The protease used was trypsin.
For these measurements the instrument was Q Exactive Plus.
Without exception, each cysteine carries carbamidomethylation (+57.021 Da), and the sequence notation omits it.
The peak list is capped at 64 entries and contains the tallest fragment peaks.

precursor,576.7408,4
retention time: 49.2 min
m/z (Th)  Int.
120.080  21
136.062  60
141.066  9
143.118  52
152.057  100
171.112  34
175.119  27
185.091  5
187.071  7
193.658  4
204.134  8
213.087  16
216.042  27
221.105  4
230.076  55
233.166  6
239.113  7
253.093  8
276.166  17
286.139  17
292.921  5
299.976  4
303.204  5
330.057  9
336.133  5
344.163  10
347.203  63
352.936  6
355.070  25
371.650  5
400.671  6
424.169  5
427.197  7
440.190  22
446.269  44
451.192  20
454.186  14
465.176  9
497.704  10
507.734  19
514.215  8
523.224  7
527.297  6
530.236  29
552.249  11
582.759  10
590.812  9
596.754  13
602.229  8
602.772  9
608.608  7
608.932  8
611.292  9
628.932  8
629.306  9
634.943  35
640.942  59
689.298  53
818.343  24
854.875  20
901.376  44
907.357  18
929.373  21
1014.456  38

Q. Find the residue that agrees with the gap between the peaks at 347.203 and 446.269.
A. It works out to 99.066, which fits valine (V) (residue mass 99.068).

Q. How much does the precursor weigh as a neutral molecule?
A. Result 2302.934 Da; calc: (m/z − 1.00728) × 4.

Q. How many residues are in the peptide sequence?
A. 19 residues.

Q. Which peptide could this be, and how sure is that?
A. VADPDHDHTGFLT(+79.97)EY(+79.97)VATR (confidence 99%)

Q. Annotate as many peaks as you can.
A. 175.119 (y1); 276.166 (y2); 347.203 (y3); 446.269 (y4); 689.298 (y5); 818.343 (y6); 171.112 (b2); 286.139 (b3); 523.224 (b10^2+); 596.754 (b11^2+); 400.671 (y6-18^2+); 901.376 (y7-98); 451.192 (y7-98^2+); 1014.456 (y8-98); 507.734 (y8-98^2+); 854.875 (y14-98^2+); 514.215 (b10-18^2+); 143.118 (a2); 552.249 (prec-98^4+); 185.091 (DP-28 internal); 187.071 (AD internal); 213.087 (DP internal); 239.113 (HT internal); 253.093 (DH internal); 602.229 (PDHDH internal); 120.080 (imm(F)); 216.042 (imm(Y(ph)))